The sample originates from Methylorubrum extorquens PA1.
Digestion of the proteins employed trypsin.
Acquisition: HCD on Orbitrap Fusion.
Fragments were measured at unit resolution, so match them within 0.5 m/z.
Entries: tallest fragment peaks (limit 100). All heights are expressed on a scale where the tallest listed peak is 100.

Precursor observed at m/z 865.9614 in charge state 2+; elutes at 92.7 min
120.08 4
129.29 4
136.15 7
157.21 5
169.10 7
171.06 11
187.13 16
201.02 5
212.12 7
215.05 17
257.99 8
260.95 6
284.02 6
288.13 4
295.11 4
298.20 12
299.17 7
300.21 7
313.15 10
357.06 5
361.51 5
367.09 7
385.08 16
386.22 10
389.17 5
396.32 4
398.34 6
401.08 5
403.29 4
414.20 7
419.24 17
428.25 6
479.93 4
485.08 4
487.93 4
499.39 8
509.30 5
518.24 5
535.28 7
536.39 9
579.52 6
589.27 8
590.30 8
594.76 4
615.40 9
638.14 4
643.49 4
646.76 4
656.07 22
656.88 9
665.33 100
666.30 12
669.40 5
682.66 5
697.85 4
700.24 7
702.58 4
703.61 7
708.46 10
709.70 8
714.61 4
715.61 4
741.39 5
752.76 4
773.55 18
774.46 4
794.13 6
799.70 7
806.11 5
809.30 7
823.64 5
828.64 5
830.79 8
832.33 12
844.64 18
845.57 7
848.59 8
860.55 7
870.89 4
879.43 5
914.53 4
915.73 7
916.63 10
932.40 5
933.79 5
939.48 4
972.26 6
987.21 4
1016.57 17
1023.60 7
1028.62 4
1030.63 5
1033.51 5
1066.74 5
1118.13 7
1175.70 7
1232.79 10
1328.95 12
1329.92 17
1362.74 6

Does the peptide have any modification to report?
No.

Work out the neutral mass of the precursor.
Neutral mass: 1729.908 Da; formula: (m/z − 1.00728) × 2.

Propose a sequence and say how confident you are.
DVTSPGGTTAAALAVLMR, probability 99%

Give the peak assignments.
a2 = 187.13, b2 = 215.05, b3-H2O = 298.20, b4-H2O = 385.08, b4 = 403.29, y3 = 419.24, y4 = 518.24, y5 = 589.27, y14-H2O++ = 656.07, y14++ = 665.33, y6 = 702.58, y15++ = 708.46, y7 = 773.55, y7 M+1 = 774.46, y8 = 844.64, y8 M+1 = 845.57, y10 = 1016.57, y14 = 1328.95